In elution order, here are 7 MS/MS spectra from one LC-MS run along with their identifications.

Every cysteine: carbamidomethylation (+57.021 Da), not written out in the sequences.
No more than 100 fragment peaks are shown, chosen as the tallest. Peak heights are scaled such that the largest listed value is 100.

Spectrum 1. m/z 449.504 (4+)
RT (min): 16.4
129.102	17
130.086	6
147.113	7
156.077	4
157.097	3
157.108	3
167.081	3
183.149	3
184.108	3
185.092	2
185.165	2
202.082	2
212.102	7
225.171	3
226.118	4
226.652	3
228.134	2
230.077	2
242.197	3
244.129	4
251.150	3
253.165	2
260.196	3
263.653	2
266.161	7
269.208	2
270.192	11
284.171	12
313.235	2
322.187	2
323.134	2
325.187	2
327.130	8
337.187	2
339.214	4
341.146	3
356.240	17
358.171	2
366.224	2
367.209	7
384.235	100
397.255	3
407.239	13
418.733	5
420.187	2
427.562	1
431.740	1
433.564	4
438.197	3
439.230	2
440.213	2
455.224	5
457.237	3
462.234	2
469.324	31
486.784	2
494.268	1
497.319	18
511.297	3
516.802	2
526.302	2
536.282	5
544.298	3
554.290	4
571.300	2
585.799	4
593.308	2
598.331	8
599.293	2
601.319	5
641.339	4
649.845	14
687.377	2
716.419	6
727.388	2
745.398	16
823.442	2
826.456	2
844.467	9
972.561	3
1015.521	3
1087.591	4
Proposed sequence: RLNIPNDKVFSNLHK
Estimated probability: 99%
Mods: none | From protein: Beta-ketoacyl-[acyl-carrier-protein] synthase III (fabH, A3DDZ1) | Position in protein: 269-283 | Species: Acetivibrio thermocellus
Assignments: 384.24 = b3; 469.32 = a4; 497.32 = b4; 129.10 = y1-H2O; 356.24 = a3; 745.40 = y6; 649.85 = y11++; 284.17 = y2; 270.19 = b2; 844.47 = y7; 327.13 = internal-PND; 598.33 = y5; 147.11 = y1; 266.16 = y2-H2O; 212.10 = internal-PN; 367.21 = b3-NH3; 130.09 = y1-NH3; 455.22 = internal-PNDK; 601.32 = y10++; 554.29 = internal-PNDKV; 433.56 = y11+++; 1087.59 = y9; 244.13 = internal-DK; 511.30 = y4; 972.56 = y8; 251.15 = internal-LH; 457.24 = internal-NDKV; 397.26 = y3; 184.11 = b3-NH3++; 242.20 = a2; 544.30 = y9++; 826.46 = y7-H2O; 439.23 = internal-NIPN; 325.19 = internal-NIP; 486.78 = y8++; 516.80 = b9-H2O++; 727.39 = y6-H2O; 358.17 = internal-NDK; 202.08 = internal-SN; 230.08 = internal-ND; 823.44 = b7; 366.22 = b3-H2O; 462.23 = internal-FSNL; 440.21 = internal-IPND; 253.17 = b2-NH3; 228.13 = internal-LN; 494.27 = y4-NH3

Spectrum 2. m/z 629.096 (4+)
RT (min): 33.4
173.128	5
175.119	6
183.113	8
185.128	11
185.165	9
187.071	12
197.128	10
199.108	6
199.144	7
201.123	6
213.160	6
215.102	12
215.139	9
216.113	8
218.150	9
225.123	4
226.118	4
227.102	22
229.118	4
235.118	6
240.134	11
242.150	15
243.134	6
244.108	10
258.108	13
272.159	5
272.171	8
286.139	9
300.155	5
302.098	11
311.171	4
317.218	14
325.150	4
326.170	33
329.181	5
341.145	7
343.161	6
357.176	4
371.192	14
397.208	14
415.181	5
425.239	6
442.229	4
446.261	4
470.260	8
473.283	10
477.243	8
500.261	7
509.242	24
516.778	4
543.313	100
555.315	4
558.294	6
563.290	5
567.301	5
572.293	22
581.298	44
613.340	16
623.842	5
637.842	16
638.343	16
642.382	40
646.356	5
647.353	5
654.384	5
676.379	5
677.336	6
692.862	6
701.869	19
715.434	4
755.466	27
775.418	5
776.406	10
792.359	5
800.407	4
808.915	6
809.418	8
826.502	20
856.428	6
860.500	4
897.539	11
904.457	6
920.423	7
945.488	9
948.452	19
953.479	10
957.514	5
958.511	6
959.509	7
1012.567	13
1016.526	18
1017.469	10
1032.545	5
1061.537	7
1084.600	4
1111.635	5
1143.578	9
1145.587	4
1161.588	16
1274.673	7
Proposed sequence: EKAPHLAIDGELQVDAAIVPEVAK
Estimated probability: 99%
Mods: none | From protein: Phosphate acetyltransferase (pta, O52593) | Position in protein: 231-254 | Species: Acetivibrio thermocellus
Assignments: 543.31 = y5; 581.30 = b11++; 642.38 = y6; 326.17 = internal-VPE; 755.47 = y7; 572.29 = b11-H2O++; 227.10 = internal-PE; 826.50 = y8; 701.87 = b13++; 1161.59 = b11; 637.84 = b12++; 638.34 = b12++ isotope; 242.15 = internal-LQ; 371.19 = internal-ELQ; 397.21 = internal-PEVA; 317.22 = y3; 258.11 = internal-DAA; 1012.57 = y10; 187.07 = internal-GE; 215.10 = internal-VD; 302.10 = internal-DGE; 897.54 = y9; 240.13 = b2-H2O; 185.13 = internal-LA; 197.13 = internal-VP; 185.17 = internal-IV-CO; 1143.58 = b11-H2O; 286.14 = internal-IDG; 215.14 = internal-EL-CO; 218.15 = y2; 809.42 = b15++ isotope; 470.26 = internal-ELQV; 1274.67 = b12; 692.86 = b13-H2O++; 243.13 = internal-EL; 213.16 = internal-IV; 199.11 = internal-PE-CO; 425.24 = internal-VPEV; 201.12 = y2-NH3; 343.16 = internal-QVD; 808.92 = b15++; 235.12 = internal-PH; 415.18 = internal-IDGE; 647.35 = internal-PHLAID; 329.18 = b3; 563.29 = b5; 272.16 = y5++; 1032.55 = b10; 300.16 = internal-AID; 1111.64 = y11; 676.38 = b6; 957.51 = b9-H2O; 229.12 = internal-ID; 357.18 = internal-AIDG; 225.12 = internal-EL-H2O; 311.17 = b3-H2O; 800.41 = b15-NH3++; 860.50 = b8; 516.78 = b10++; 446.26 = y4

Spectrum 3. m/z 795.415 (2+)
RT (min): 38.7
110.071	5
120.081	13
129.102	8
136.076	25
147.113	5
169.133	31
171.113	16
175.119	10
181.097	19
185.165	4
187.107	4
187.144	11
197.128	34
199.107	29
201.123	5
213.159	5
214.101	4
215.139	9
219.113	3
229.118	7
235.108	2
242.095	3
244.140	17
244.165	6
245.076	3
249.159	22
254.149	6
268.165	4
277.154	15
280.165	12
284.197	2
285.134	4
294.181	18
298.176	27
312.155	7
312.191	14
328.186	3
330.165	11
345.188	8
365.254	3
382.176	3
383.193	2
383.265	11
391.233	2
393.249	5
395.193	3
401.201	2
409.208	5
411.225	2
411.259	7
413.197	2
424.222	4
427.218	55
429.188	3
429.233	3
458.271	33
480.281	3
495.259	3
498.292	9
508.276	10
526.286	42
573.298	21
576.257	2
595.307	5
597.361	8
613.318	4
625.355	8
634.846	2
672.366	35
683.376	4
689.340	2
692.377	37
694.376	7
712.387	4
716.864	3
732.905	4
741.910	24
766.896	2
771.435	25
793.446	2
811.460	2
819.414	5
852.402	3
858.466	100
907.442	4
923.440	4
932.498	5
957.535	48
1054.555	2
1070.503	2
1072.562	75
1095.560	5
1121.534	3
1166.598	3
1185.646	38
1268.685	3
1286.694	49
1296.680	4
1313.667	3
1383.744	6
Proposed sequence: YLFAYIYQHFPK
Estimated probability: 90%
Mods: none | From protein: Glycerophosphoryl diester phosphodiesterase, putative (COPRO5265_0267, B5Y787) | Position in protein: 149-160 | Species: Coprothermobacter proteolyticus
Assignments: 136.08 = Imm-Y; 249.16 = a2; 277.15 = b2; 120.08 = Imm-F; 129.10 = y1-H2O; 244.17 = y2; 110.07 = Imm-H; 819.41 = y6; 1095.56 = y8; 147.11 = y1; 932.50 = y7; 424.22 = b3; 1313.67 = y10; 1166.60 = y9; 495.26 = b4; 391.23 = y3

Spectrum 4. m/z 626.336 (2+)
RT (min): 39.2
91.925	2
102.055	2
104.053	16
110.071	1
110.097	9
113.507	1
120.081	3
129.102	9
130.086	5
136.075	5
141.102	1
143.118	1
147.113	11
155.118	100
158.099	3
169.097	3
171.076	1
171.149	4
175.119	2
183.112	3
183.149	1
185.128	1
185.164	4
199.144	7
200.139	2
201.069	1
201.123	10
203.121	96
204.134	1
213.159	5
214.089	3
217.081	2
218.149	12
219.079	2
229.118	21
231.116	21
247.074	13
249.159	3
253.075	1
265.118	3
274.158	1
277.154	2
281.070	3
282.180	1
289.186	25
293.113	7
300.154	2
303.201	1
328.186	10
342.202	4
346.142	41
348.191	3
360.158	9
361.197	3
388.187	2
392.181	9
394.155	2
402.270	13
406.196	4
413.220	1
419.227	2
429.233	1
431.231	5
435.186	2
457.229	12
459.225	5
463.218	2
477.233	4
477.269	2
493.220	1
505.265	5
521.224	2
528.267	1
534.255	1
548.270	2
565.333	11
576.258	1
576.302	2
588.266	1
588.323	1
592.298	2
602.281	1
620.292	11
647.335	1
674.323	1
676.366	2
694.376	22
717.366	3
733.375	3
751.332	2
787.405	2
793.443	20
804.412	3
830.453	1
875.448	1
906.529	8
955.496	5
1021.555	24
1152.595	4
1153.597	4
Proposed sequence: VMDLVEYIAAK
Estimated probability: 99%
Mods: none | From protein: Glyceraldehyde-3-phosphate dehydrogenase (gapA, F4LQV2) | Position in protein: 325-335 | Species: Tepidanaerobacter acetatoxydans
Assignments: 203.12 = a2; 346.14 = b3; 289.19 = y3; 1021.56 = y9; 694.38 = y6; 231.12 = b2; 229.12 = internal-DL; 793.44 = y7; 104.05 = Imm-M; 247.07 = internal-MD; 402.27 = y4; 218.15 = y2; 457.23 = internal-DLVE; 147.11 = y1; 565.33 = y5; 328.19 = internal-DLV; 201.12 = y2-NH3; 360.16 = internal-MDL; 392.18 = internal-VEY; 129.10 = y1-H2O; 906.53 = y8; 293.11 = internal-EY; 459.23 = b4; 431.23 = a4; 213.16 = internal-LV; 130.09 = y1-NH3; 136.08 = Imm-Y; 505.27 = internal-LVEY; 1153.60 = y10 isotope; 406.20 = internal-EYI; 185.16 = internal-LV-CO; 1152.60 = y10; 477.23 = internal-EYIA; 342.20 = internal-LVE; 348.19 = internal-YIA; 249.16 = internal-YI-CO; 265.12 = internal-EY-CO; 219.08 = internal-MD-CO; 277.15 = internal-YI; 388.19 = internal-EYI-H2O; 676.37 = y6-H2O; 200.14 = y2-H2O; 102.06 = Imm-E; 419.23 = internal-YIAA; 185.13 = internal-IA

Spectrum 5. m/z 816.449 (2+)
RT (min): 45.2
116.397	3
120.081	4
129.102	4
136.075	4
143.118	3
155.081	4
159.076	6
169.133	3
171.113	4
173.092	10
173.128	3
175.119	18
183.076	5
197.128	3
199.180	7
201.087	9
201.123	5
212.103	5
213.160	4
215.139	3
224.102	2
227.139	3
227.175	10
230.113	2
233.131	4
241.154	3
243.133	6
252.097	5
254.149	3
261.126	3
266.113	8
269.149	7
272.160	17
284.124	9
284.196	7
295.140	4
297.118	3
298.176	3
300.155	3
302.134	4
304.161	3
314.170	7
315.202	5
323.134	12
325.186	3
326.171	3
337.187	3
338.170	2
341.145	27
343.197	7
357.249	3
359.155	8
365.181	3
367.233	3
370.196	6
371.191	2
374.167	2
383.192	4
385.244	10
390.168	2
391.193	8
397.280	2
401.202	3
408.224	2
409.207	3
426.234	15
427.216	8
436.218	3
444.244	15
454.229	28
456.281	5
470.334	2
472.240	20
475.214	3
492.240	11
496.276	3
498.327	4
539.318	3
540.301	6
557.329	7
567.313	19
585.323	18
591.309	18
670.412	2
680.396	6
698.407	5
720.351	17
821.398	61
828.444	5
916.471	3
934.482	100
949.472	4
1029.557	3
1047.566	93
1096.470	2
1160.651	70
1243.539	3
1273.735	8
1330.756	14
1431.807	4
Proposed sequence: EATGLLIITEVTSER
Estimated probability: 99%
Mods: none | From protein: Phospho-2-dehydro-3-deoxyheptonate aldolase (Cthe_1795, A3DGD7) | Position in protein: 155-169 | Species: Acetivibrio thermocellus
Assignments: 934.48 = y8; 1047.57 = y9; 1160.65 = y10; 821.40 = y7; 454.23 = b5-H2O; 341.15 = b4-H2O; 472.24 = b5; 567.31 = b6-H2O; 591.31 = y5; 585.32 = b6; 175.12 = y1; 272.16 = internal-TGL; 720.35 = y6; 444.24 = a5; 1330.76 = y12; 492.24 = y4; 227.18 = internal-LL; 173.09 = a2; 385.24 = internal-TGLL; 284.12 = b3-H2O; 201.09 = b2; 391.19 = y3; 359.16 = b4; 1273.74 = y11; 199.18 = internal-LL-CO; 557.33 = a6; 284.20 = internal-GLL; 343.20 = internal-ATGL; 680.40 = b7-H2O; 159.08 = internal-TG; 183.08 = b2-H2O; 698.41 = b7; 212.10 = internal-ATG-H2O; 201.12 = internal-VT; 1431.81 = y13; 171.11 = internal-GL; 302.13 = b3; 197.13 = internal-IT-H2O; 143.12 = internal-GL-CO; 916.47 = y8-H2O; 1029.56 = y9-H2O; 173.13 = internal-VT-CO; 254.15 = internal-TGL-H2O; 304.16 = y2; 215.14 = internal-IT; 475.21 = y4-NH3; 397.28 = internal-GLLI; 670.41 = a7; 374.17 = y3-NH3; 230.11 = internal-ATG

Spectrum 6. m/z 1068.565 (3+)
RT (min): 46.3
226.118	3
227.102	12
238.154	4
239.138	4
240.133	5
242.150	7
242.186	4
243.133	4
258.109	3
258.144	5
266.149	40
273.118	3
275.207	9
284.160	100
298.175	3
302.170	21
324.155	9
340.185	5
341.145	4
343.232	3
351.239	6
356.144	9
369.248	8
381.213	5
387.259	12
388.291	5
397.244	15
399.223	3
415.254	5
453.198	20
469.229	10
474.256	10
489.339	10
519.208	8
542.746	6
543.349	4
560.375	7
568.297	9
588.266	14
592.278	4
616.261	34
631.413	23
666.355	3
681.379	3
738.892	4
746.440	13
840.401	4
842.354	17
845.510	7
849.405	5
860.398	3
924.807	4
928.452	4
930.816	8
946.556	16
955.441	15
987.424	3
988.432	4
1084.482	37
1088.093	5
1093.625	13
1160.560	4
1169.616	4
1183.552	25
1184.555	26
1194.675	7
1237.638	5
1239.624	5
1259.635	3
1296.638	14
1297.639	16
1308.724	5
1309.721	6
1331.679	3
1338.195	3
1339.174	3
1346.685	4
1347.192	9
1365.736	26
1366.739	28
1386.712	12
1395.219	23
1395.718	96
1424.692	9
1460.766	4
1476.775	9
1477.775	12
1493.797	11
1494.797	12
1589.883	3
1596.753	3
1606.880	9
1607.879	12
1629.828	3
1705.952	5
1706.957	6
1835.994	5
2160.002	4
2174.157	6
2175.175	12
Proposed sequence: LSTLPPEEYPELEVLQGNTFTVDAATLKK
Estimated probability: 99%
Mods: none | From protein: Beta sliding clamp (dnaN, B5Y6P1) | Position in protein: 106-134 | Species: Coprothermobacter proteolyticus
Assignments: 284.16 = b3-H2O; 616.26 = internal-PPEEY; 1366.74 = y13 isotope; 1365.74 = y13; 1395.22 = y25++; 631.41 = y6; 302.17 = b3; 453.20 = internal-PPEE; 946.56 = y9; 397.24 = b4-H2O; 746.44 = y7; 1093.63 = y10; 1494.80 = y14 isotope; 2175.18 = y20 isotope; 1477.78 = y14-NH3 isotope; 387.26 = a4; 1607.88 = y15 isotope; 1386.71 = y25-NH3++; 1493.80 = y14; 469.23 = internal-PELE; 489.34 = y4; 1347.19 = y24++ isotope; 324.16 = internal-PPE; 356.14 = internal-PEE; 1476.78 = y14-NH3; 1606.88 = y15; 275.21 = y2; 568.30 = internal-PELEV; 519.21 = internal-PEEY; 845.51 = y8; 1194.68 = y11; 560.38 = y5; 2174.16 = y20; 1309.72 = y12 isotope; 1706.96 = y16 isotope; 340.19 = internal-PEL; 1705.95 = y16; 415.25 = b4; 388.29 = y3; 1308.72 = y12; 738.89 = y14-NH3++; 1346.69 = y24++; 543.35 = y5-NH3; 681.38 = internal-PELEVL; 258.11 = internal-DAA; 273.12 = internal-GNT; 343.23 = internal-TLK; 399.22 = internal-STLP

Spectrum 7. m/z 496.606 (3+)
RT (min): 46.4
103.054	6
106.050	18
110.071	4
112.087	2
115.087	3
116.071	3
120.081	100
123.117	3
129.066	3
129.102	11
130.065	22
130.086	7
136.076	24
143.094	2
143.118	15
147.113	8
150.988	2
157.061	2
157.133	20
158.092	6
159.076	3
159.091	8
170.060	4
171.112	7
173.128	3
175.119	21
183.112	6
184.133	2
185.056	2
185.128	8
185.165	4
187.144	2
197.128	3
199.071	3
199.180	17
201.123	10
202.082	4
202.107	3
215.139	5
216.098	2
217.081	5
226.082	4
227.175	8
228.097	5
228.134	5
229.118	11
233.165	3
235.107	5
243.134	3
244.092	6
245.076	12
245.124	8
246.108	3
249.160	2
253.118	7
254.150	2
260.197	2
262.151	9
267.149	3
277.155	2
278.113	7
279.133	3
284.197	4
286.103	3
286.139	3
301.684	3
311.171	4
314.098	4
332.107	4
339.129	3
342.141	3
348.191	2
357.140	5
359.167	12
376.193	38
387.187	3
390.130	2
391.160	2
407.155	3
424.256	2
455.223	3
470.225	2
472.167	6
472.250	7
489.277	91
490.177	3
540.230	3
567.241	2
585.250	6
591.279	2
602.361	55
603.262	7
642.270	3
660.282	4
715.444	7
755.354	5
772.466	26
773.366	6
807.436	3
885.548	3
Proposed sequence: LDESSALGLILNSR
Estimated probability: 99%
Mods: none | From protein: Flagellar biosynthesis protein FlhF (Cthe_0486, A3DCP5) | Position in protein: 353-366 | Species: Acetivibrio thermocellus
Assignments: 489.28 = y4; 602.36 = y5; 376.19 = y3; 772.47 = y7; 175.12 = y1; 359.17 = y3-NH3; 229.12 = b2; 201.12 = a2; 262.15 = y2; 245.12 = y2-NH3; 603.26 = b6; 715.44 = y6; 472.25 = y4-NH3; 773.37 = b8; 585.25 = b6-H2O; 158.09 = y1-NH3; 755.35 = b8-H2O; 228.10 = internal-SSA-H2O; 284.20 = internal-LGL; 332.11 = internal-DES; 314.10 = internal-DES-H2O; 301.68 = y5++; 246.11 = internal-SSA; 885.55 = y8; 112.09 = Imm-R-NH3

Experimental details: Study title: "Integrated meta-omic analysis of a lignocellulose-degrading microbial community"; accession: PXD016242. Experimental condition: organism: SEM1b microbial consortium (Ruminiclostridium thermocellum, Coprothermobacter proteolyticus, Methanothermobacter thermautotrophicus and others); material: cells from culture; medium: spruce cellulose medium; time: 13 h. The digesting enzyme was trypsin. Fragmentation: HCD; instrument: Q Exactive.